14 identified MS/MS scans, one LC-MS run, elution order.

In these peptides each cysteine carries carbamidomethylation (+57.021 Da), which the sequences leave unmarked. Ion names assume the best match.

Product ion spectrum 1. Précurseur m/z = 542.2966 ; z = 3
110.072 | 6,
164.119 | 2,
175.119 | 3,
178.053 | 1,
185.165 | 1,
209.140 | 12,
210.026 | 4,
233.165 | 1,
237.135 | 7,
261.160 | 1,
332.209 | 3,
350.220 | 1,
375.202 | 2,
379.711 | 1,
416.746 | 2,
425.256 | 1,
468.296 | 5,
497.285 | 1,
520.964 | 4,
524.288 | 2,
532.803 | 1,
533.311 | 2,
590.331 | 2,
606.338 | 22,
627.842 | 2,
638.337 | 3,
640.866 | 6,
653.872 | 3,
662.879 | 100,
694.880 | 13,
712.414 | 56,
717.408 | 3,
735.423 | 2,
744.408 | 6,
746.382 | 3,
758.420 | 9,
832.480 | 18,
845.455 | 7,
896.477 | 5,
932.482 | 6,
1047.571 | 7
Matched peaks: 175.119 is y1 +R, 638.337 is y10(2+), 694.880 is y11(2+) +I, 744.408 is y12(2+) +V, 237.135 is b2 +HV, 350.220 is b3 +I, 497.285 is b4 +F, 468.296 is y4-CH4SO, 896.477 is y7-NH3, 606.338 is y10-CH4SO(2+), 662.879 is y11-CH4SO(2+), 712.414 is y12-CH4SO(2+), 332.209 is b3-H2O, 209.140 is a2, 520.964 is precursor-CH4SO(3+), 110.072 is immonium H
Interpretation: HVIFNTPQRPLM[Oxidation]R (fairly high, 90%)
Theoretical neutral mass: 1623.8668 Da
Mass error: +0.7 ppm
Share of listed intensity explained: 73%
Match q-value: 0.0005
Observed mass: 1623.868 Da

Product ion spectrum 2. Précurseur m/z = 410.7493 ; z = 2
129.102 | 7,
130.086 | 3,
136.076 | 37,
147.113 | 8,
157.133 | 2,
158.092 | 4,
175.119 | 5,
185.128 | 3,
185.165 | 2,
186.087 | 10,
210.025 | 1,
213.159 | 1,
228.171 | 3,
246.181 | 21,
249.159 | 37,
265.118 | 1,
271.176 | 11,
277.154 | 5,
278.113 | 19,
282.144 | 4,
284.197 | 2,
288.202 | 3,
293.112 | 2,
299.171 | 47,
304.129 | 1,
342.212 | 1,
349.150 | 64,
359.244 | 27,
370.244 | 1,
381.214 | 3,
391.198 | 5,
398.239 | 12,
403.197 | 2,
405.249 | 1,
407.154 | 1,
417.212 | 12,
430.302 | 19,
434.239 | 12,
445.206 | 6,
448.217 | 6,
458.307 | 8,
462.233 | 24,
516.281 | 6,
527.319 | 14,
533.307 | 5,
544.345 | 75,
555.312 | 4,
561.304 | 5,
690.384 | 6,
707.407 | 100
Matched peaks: 147.113 is y1 +K, 246.181 is y2 +V, 430.302 is y4 +AL, 544.345 is y5 +N, 707.407 is y6 +Y, 277.154 is b2 +LY, 391.198 is b3 +N, 462.233 is b4 +A, 129.102 is y1-H2O, 130.086 is y1-NH3, 228.171 is y2-H2O, 527.319 is y5-NH3, 690.384 is y6-NH3, 445.206 is b4-NH3, 249.159 is a2, 434.239 is a4, 157.133 is int(AL-CO), 158.092 is int(NA-CO), 185.128 is int(AL), 185.165 is int(LV-CO), 186.087 is int(NA), 213.159 is int(LV), 278.113 is int(YN), 284.197 is int(ALV), 299.171 is int(NAL), 349.150 is int(YNA), 398.239 is int(NALV), 136.076 is immonium Y
Interpretation: LYNALVK (high, 99%)
Theoretical neutral mass: 819.4854 Da
Mass error: -1.7 ppm
Share of listed intensity explained: 83%
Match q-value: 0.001
Observed mass: 819.484 Da

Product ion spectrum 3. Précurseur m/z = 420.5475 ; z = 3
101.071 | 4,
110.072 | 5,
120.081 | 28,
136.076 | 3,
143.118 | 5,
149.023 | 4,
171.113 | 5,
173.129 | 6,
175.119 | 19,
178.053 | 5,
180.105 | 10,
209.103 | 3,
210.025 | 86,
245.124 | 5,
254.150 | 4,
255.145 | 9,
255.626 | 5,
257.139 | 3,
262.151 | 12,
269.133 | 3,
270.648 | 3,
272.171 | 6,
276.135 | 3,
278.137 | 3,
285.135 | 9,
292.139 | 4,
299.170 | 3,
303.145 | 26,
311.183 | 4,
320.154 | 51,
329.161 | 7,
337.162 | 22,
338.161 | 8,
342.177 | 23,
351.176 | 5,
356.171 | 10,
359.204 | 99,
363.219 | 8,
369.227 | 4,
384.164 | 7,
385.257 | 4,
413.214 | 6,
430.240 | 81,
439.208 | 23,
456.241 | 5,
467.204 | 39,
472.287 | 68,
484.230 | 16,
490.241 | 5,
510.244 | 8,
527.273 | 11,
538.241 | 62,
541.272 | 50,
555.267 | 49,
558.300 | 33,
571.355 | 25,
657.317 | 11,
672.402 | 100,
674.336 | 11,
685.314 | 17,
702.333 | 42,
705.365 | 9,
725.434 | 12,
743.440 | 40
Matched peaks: 175.119 is y1 +R, 262.151 is y2 +S, 359.204 is y3 +P, 180.105 is y3(2+), 430.240 is y4 +A, 558.300 is y5 +Q, 705.365 is y6 +F, 337.162 is b3 +QAH, 484.230 is b4 +F, 555.267 is b5 +A, 278.137 is b5(2+), 702.333 is b6 +F, 245.124 is y2-NH3, 342.177 is y3-NH3, 413.214 is y4-NH3, 541.272 is y5-NH3, 270.648 is y5-H2O(2+), 467.204 is b4-NH3, 538.241 is b5-NH3, 269.133 is b5-H2O(2+), 685.314 is b6-NH3, 101.071 is a1, 527.273 is a5, 674.336 is a6, 209.103 is int(AH), 257.139 is int(HF-CO), 276.135 is int(FQ), 285.135 is int(HF), 356.171 is int(AHF), 110.072 is immonium H, 120.081 is immonium F
Interpretation: QAHFAFQAPSR (high, 99%)
Theoretical neutral mass: 1258.6207 Da
Mass error: -0.0 ppm
Share of listed intensity explained: 55%
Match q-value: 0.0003
Observed mass: 1258.621 Da

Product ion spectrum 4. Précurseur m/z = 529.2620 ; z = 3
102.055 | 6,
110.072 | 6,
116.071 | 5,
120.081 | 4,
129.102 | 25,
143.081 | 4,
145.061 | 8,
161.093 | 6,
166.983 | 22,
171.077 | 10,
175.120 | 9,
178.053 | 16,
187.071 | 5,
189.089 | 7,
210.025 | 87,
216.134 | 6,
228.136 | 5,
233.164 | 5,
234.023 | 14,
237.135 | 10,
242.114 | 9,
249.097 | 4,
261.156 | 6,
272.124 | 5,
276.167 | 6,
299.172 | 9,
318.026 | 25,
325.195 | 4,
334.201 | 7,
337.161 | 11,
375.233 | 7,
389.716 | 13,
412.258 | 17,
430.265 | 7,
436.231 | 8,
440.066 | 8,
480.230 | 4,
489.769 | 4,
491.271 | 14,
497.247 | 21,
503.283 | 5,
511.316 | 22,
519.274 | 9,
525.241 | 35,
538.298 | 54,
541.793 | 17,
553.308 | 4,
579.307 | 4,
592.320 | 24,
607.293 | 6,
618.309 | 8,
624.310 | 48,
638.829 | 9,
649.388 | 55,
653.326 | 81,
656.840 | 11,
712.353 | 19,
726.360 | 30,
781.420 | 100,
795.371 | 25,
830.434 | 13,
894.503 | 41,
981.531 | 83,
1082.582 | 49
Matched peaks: 175.120 is y1 +R, 276.167 is y2 +T, 375.233 is y3 +V, 538.298 is y4 +Y, 653.326 is y5 +D, 781.420 is y6 +K, 894.503 is y7 +L, 981.531 is y8 +S, 491.271 is y8(2+), 1082.582 is y9 +T, 541.793 is y9(2+), 592.320 is y10(2+) +T, 656.840 is y11(2+) +E, 145.061 is b2 +SG, 712.353 is y12-H2O(2+), 161.093 is int(TS-CO), 171.077 is int(TS-H2O), 187.071 is int(GE), 189.089 is int(TS), 430.265 is int(TSLK), 102.055 is immonium E
Interpretation: SGEETTSLKDYVTR (high, 99%)
Theoretical neutral mass: 1584.7631 Da
Mass error: +0.7 ppm
Share of listed intensity explained: 47%
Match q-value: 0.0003
Observed mass: 1584.764 Da
Probable co-eluting peptide: VQALEEANNDLENK, charge 3, m/z 529.59; its peaks: 228.136 is b2, 261.156 is y2, 299.172 is b3, 412.258 is b4, 503.283 is y4, 618.309 is y5

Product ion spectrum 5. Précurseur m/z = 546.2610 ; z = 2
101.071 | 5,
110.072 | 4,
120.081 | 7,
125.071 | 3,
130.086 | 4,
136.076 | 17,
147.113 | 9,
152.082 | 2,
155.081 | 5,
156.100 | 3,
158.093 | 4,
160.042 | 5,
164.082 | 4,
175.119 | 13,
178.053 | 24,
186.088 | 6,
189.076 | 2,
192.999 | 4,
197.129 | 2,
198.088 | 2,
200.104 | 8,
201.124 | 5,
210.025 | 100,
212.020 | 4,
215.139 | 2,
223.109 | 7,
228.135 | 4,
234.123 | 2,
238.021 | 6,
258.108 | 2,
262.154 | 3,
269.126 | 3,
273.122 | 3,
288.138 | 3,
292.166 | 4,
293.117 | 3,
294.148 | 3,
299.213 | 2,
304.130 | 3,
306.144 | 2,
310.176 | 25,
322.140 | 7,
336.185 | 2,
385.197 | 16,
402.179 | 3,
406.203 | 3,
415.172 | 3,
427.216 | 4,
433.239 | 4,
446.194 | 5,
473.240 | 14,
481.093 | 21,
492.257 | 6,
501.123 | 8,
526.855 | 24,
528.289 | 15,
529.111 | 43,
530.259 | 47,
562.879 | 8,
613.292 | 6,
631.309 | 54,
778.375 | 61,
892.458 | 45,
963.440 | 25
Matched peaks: 147.113 is y1 +K, 310.176 is y2 +Y, 473.240 is y3 +Y, 530.259 is y4 +G, 631.309 is y5 +T, 778.375 is y6 +F, 200.104 is b3 +GAA, 130.086 is y1-NH3, 292.166 is y2-H2O, 613.292 is y5-H2O, 101.071 is a2, 304.130 is int(TGY-H2O), 306.144 is int(FTG), 322.140 is int(TGY), 120.081 is immonium F, 136.076 is immonium Y
Interpretation: GAANFTGYYK (high, 99%)
Theoretical neutral mass: 1090.5084 Da
Mass error: -0.8 ppm
Share of listed intensity explained: 37%
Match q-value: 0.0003
Observed mass: 1090.507 Da

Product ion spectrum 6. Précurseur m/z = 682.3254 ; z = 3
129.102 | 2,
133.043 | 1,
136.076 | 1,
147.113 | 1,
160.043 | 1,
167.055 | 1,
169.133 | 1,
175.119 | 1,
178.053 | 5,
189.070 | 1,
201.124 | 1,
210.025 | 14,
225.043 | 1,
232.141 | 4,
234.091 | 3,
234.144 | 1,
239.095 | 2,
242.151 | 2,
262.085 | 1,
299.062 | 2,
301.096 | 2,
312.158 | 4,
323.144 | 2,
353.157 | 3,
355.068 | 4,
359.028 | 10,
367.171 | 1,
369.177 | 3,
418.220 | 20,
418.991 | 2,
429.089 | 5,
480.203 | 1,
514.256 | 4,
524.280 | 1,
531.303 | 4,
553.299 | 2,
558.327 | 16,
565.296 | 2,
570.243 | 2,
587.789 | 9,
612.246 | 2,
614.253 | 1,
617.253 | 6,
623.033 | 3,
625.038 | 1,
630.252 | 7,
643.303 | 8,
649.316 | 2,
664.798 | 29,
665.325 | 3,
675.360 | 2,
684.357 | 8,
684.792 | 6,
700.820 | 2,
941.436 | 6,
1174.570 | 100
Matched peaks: 147.113 is y1 +K, 234.144 is y2 +S, 558.327 is y5 +PNL, 1174.570 is y10, 587.789 is y10(2+), 262.085 is b2 +CT, 630.252 is b6, 129.102 is y1-H2O, 643.303 is y11-NH3(2+), 301.096 is b3-H2O, 612.246 is b6-H2O, 133.043 is a1, 234.091 is a2, 201.124 is int(LS), 242.151 is int(LQ), 312.158 is int(PVD), 369.177 is int(GPVD), 553.299 is int(PVDLQ), 617.253 is int(PACCK)
Interpretation: CTGPVDLQPACCKPNLSK (fairly high, 90%)
Theoretical neutral mass: 2043.9540 Da
Mass error: +0.2 ppm
Share of listed intensity explained: 52%
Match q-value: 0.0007
Observed mass: 2043.954 Da

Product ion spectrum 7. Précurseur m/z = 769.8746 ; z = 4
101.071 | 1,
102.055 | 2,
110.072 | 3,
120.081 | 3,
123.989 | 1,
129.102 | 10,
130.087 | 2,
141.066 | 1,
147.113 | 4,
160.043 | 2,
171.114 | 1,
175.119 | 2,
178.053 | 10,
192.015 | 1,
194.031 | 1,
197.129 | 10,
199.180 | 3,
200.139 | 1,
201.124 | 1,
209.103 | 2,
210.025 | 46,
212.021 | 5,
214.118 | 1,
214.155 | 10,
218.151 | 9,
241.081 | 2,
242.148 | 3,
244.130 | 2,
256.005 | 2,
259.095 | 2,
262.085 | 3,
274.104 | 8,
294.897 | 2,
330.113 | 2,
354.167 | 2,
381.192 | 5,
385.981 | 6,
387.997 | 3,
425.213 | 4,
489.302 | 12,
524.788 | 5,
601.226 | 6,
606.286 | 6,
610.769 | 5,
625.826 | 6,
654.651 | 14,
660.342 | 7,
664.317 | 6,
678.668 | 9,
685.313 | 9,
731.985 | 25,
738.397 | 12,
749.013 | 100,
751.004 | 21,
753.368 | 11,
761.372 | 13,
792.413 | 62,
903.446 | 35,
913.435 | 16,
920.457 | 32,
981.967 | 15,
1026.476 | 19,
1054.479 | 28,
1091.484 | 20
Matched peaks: 147.113 is y1 +K, 218.151 is y2 +A, 489.302 is y5 +ATV, 792.413 is y8 +STD, 920.457 is y9 +Q, 524.788 is y10(2+) +K, 625.826 is y12(2+) +SD, 654.651 is y19(3+), 242.148 is b2 +QL, 129.102 is y1-H2O, 130.087 is y1-NH3, 200.139 is y2-H2O, 201.124 is y2-NH3, 903.446 is y9-NH3, 354.167 is b3-NH3, 1026.476 is b9-H2O, 101.071 is a1, 214.155 is a2, 102.055 is immonium E, 110.072 is immonium H
Interpretation: QLEEM[Oxidation]NVALAHAESSSISDKQSTDATVAK (fairly high, 90%)
Theoretical neutral mass: 3075.4666 Da
Mass error: +0.9 ppm
Share of listed intensity explained: 35%
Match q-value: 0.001
Observed mass: 3075.469 Da

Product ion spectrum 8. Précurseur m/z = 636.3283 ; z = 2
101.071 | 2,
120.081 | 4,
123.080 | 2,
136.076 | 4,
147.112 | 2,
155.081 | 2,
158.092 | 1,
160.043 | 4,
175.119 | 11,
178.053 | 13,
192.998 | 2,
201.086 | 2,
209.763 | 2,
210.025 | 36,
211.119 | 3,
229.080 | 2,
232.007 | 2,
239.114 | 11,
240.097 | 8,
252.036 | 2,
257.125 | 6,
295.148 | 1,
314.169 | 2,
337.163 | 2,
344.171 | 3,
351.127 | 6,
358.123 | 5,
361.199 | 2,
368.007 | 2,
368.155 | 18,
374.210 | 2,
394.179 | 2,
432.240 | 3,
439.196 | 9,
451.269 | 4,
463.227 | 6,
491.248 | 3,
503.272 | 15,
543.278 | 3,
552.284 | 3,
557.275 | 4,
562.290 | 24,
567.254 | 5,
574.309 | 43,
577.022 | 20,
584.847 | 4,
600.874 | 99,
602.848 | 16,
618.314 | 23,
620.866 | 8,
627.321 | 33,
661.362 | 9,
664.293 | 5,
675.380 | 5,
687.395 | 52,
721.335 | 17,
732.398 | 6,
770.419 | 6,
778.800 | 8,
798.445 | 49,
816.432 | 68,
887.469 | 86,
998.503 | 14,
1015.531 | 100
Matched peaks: 175.119 is y1 +R, 361.199 is y2 +W, 432.240 is y3 +A, 503.272 is y4 +A, 574.309 is y5 +A, 687.395 is y6 +L, 816.432 is y7 +E, 887.469 is y8 +A, 1015.531 is y9 +Q, 257.125 is b2 +QQ, 158.092 is y1-NH3, 344.171 is y2-NH3, 557.275 is y5-NH3, 998.503 is y9-NH3, 239.114 is b2-H2O, 240.097 is b2-NH3, 368.155 is b3-NH3, 439.196 is b4-NH3, 567.254 is b5-H2O, 101.071 is a1, 627.321 is precursor-H2O(2+), 201.086 is int(AE), 314.169 is int(AEL)
Interpretation: QQQAELAAAWR (high, 99%)
Theoretical neutral mass: 1270.6418 Da
Mass error: +0.2 ppm
Share of listed intensity explained: 54%
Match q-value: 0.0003
Observed mass: 1270.642 Da

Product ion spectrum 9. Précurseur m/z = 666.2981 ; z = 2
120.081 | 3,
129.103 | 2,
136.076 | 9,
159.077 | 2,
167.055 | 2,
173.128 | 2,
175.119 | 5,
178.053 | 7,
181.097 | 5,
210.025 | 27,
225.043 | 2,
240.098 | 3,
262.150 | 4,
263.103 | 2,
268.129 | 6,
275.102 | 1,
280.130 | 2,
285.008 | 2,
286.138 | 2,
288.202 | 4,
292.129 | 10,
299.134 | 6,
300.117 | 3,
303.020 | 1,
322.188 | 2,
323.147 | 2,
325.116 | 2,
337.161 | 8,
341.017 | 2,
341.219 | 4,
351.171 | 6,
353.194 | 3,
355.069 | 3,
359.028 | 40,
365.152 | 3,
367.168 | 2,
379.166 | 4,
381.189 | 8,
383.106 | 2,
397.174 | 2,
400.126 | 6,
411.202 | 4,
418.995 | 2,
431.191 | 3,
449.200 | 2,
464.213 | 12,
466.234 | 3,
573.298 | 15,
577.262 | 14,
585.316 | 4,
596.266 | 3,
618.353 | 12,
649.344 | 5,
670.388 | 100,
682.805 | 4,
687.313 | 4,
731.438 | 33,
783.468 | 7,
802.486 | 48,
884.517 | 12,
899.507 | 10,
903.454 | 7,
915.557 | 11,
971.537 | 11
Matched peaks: 280.130 is y2 +NF, 464.213 is y4 +PS, 292.129 is b2 +YQ, 577.262 is b5 +PST, 263.103 is y2-NH3, 275.102 is b2-NH3, 120.081 is immonium F, 136.076 is immonium Y
Interpretation: YQPSTYQPSNF (fairly high, 90%)
Theoretical neutral mass: 1330.5830 Da
Mass error: -1.0 ppm
Share of listed intensity explained: 10%
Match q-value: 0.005
Observed mass: 1330.582 Da

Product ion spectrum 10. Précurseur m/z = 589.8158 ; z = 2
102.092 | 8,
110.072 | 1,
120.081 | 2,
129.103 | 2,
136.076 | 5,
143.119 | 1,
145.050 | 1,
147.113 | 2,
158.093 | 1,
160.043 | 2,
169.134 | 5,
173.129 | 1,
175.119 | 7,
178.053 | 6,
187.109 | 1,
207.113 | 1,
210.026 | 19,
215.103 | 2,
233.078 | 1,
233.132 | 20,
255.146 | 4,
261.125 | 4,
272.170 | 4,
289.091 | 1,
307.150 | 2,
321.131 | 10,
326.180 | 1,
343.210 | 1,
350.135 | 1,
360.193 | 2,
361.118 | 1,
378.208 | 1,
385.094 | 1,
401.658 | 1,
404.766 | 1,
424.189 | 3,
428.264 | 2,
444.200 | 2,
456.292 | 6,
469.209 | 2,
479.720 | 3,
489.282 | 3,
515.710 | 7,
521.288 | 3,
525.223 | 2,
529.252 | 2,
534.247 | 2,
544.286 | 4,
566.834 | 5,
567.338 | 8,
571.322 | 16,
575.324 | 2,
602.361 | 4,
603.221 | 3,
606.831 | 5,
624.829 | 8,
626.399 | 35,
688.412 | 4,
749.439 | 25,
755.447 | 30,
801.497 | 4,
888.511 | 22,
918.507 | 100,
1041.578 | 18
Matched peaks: 175.119 is y1 +R, 272.170 is y2 +P, 343.210 is y3 +A, 456.292 is y4 +L, 626.399 is y6 +GI, 755.447 is y7 +E, 918.507 is y8 +Y, 261.125 is b2 +M[Oxidation]I, 424.189 is b3 +Y, 158.093 is y1-NH3, 255.146 is y2-NH3, 326.180 is y3-NH3, 360.193 is b3-CH4SO, 233.132 is a2, 350.135 is int(YEG), 136.076 is immonium Y
Interpretation: M[Oxidation]IYEGILAPR (high, 99%)
Theoretical neutral mass: 1177.6165 Da
Mass error: +0.4 ppm
Share of listed intensity explained: 49%
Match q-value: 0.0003
Observed mass: 1177.617 Da
Probable co-eluting peptide: TGIRFLLSNR, charge 2, m/z 588.85; its peaks: 428.264 is b4, 489.282 is y4, 602.361 is y5, 688.412 is b6, 801.497 is b7

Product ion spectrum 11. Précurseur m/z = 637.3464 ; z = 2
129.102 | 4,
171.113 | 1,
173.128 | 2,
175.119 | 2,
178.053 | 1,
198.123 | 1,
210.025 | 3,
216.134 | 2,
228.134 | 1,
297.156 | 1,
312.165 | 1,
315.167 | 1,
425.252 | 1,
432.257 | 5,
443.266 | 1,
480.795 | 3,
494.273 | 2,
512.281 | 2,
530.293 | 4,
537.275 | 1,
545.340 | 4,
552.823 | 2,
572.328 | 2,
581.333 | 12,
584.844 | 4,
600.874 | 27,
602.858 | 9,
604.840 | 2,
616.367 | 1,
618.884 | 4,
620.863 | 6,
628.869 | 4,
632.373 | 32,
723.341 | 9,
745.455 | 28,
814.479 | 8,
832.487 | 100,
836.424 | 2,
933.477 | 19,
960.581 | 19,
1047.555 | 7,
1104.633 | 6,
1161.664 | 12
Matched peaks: 175.119 is y1 +R, 537.275 is y5, 723.341 is y7 +GE, 836.424 is y8 +I, 933.477 is y9 +P
Interpretation: ILNPIGEGAFSR (fairly high, 90%)
Theoretical neutral mass: 1272.6826 Da
Mass error: -3.4 ppm
Share of listed intensity explained: 9%
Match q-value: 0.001
Observed mass: 1272.678 Da

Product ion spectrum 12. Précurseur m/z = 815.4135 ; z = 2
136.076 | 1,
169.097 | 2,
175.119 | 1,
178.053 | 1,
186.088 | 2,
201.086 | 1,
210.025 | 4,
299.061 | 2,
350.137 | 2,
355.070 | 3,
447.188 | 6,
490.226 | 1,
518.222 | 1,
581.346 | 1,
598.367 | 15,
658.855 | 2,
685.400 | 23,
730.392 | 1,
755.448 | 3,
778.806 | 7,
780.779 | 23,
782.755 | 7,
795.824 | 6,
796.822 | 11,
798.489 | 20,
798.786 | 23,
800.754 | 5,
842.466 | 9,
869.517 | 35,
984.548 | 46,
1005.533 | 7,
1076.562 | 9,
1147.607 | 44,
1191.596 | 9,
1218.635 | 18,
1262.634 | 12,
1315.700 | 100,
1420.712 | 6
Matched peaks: 175.119 is y1 +R, 598.367 is y6, 685.400 is y7 +S, 798.489 is y8 +L, 869.517 is y9 +A, 984.548 is y10 +D, 1147.607 is y11 +Y, 1315.700 is y13 +PA, 186.088 is b3 +GGA, 581.346 is y6-NH3, 169.097 is int(PA), 201.086 is int(AE), 350.137 is int(AYD), 447.188 is int(PAYD), 518.222 is int(PAYDA), 136.076 is immonium Y
Interpretation: GGAEPAYDALSPLAAAR (high, 99%)
Theoretical neutral mass: 1628.8158 Da
Mass error: -2.1 ppm
Share of listed intensity explained: 64%
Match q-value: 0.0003
Observed mass: 1628.812 Da

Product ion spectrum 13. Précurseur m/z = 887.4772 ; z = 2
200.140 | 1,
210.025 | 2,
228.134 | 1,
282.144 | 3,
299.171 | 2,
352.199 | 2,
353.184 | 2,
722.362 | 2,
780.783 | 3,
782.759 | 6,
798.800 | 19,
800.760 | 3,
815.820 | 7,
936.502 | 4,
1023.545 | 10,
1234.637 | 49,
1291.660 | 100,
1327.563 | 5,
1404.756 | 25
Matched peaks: 1023.545 is y9, 1234.637 is y11 +PN, 1291.660 is y12 +G, 1404.756 is y13 +L, 228.134 is b2 +QV, 299.171 is b3 +A, 282.144 is b3-NH3, 352.199 is b4-H2O, 353.184 is b4-NH3, 200.140 is a2
Interpretation: QVAALGPNSSAVYELVR (fairly high, 90%)
Theoretical neutral mass: 1772.9421 Da
Mass error: -1.3 ppm
Share of listed intensity explained: 79%
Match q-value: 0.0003
Observed mass: 1772.940 Da

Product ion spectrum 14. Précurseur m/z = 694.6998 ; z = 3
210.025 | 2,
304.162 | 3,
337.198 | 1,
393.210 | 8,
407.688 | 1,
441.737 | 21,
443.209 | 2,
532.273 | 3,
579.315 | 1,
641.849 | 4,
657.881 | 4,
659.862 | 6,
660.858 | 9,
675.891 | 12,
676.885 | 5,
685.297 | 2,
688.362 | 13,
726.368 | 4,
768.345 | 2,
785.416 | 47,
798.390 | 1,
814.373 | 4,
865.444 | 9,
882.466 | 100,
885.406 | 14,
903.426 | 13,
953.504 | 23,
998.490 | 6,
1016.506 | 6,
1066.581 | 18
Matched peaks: 304.162 is y2 +ER, 532.273 is y4 +VE, 688.362 is y6 +GV, 785.416 is y7 +P, 393.210 is y7(2+), 882.466 is y8 +P, 441.737 is y8(2+), 953.504 is y9 +A, 1066.581 is y10 +L, 903.426 is b9, 1016.506 is b10 +I, 865.444 is y8-NH3, 814.373 is b8-H2O, 885.406 is b9-H2O, 998.490 is b10-H2O, 579.315 is int(PPGVVE)
Interpretation: VTADWTGTAILAPPGVVEER (fairly high, 90%)
Theoretical neutral mass: 2081.0793 Da
Mass error: -0.8 ppm
Share of listed intensity explained: 84%
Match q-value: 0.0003
Observed mass: 2081.078 Da

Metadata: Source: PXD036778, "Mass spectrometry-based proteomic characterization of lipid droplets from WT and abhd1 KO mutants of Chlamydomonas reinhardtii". Sample: Chlamydomonas reinhardtii. Recorded for this sample: material: isolated lipid droplets; treatment: nitrogen starvation; genotype: abhd1-1 knockout. Digestion protease: trypsin. Run on Q Exactive HF.